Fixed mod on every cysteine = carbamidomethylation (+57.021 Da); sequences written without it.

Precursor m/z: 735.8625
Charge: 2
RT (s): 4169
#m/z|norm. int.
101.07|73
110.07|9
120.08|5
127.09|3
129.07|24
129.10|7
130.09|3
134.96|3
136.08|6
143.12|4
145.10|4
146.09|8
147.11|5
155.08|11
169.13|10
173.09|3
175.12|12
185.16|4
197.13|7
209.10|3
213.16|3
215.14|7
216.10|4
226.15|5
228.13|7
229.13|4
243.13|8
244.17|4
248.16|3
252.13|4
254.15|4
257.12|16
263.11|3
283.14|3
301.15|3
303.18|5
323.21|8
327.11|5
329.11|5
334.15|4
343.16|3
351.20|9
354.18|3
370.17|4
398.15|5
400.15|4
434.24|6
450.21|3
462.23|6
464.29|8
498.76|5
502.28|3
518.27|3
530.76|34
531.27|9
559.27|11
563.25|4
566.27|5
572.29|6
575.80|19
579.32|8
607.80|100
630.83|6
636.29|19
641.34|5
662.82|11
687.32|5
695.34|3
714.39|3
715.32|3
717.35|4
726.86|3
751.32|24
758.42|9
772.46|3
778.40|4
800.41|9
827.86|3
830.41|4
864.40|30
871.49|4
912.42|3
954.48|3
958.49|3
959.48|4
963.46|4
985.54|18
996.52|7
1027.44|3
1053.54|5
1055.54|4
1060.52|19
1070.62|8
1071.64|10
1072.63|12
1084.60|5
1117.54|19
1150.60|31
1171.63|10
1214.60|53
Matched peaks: a2 = 101.07 | int PG-CO = 127.09 | b2 = 129.07 | int PG = 155.08 | int PV-CO = 169.13 | y1 = 175.12 | int VL-CO = 185.16 | int PV = 197.13 | int VL = 213.16 | a3 = 229.13 | int PGP = 252.13 | int GPV = 254.15 | b3 = 257.12 | int QPG = 283.14 | y2 = 303.18 | int PGPV = 351.20 | b4 = 354.18 | y3 = 450.21 | int PGPVL = 464.29 | y8-CH4SO++ = 498.76 | y8++ = 530.76 | y9++ = 559.27 | y4-CH4SO = 572.29 | y10-CH4SO++ = 575.80 | int PGPVLD = 579.32 | y10++ = 607.80 | y4 = 636.29 | y11-H2O++ = 662.82 | y5-CH4SO = 687.32 | parent-H2O++ = 726.86 | y5 = 751.32 | y6-CH4SO = 800.41 | y6 = 864.40 | y7 = 963.46 | y8-CH4SO = 996.52 | y9-CH4SO = 1053.54 | y8 = 1060.52 | y9 = 1117.54 | y10-CH4SO = 1150.60 | y10 = 1214.60
Best candidate: GAQPGPVLDWM[Oxidation]QR
Probability correct: 99%
Modifications: oxidation on M11 | Elemental formula: C64H99N19O19S | Calculated monoisotopic mass: 1469.7085 Da | Precursor error: +1.3 ppm | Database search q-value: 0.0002 | Protein: Protein kinase domain-containing protein (Mp_7g17560, A0AAF6C0T5) | Position in protein: 166-178

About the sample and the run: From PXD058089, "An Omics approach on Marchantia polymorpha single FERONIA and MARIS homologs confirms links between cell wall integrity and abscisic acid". The sample was prepared from Marchantia polymorpha. Sample details: run type: fraction series; material: thallus with rhizoids; pooled conditions: Tak-1, Tak-2, Mpfer-1, Mpmri-1; extract: strong cation exchange fractionation; fraction: SCX fraction 5. The enzyme used for digestion was trypsin. Tandem mass spectra were obtained on Q Exactive Plus by means of HCD fragmentation.